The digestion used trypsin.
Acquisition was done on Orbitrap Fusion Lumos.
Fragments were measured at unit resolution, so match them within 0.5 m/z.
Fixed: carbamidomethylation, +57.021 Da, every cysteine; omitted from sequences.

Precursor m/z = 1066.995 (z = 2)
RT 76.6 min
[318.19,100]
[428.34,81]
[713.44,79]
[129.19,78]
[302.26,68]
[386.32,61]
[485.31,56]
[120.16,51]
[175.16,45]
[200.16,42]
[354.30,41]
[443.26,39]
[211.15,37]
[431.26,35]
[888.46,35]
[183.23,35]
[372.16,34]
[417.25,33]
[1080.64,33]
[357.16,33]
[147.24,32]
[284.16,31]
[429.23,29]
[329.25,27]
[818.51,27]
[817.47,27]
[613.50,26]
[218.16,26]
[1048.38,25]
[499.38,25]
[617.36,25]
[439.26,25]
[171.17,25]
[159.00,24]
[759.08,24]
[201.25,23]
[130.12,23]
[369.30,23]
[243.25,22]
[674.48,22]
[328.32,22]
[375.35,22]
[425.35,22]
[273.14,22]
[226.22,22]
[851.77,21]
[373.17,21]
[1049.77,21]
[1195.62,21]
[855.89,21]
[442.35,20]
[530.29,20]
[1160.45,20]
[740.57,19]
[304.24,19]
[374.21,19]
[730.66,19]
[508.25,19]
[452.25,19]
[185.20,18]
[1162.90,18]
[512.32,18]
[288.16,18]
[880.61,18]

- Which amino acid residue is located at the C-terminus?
  R = arginine.

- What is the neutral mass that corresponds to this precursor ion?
  Using (m/z − 1.00728) × 2, the mass is 2131.975 Da.

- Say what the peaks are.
  y(1) (175.16), y(3) (329.25), y(4) (386.32), y(5) (485.31), y(8) (817.47), y(9) (888.46), y(12) (1160.45), y(16)++ (759.08), b(2) (171.17), b(3) (318.19), b(4) (431.26), b(5) (617.36), b(6) (674.48), y(4)-NH3 (369.30), imm F (120.16), imm W (159.00)

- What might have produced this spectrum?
  GLFIWGPDSGSQACGDVGPGR (0.99)

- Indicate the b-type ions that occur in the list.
  b2, b3, b4, b5 and b6.

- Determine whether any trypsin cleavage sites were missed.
  None present.

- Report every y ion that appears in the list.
  y1, y3, y4, y5, y8, y9, y12 and y16.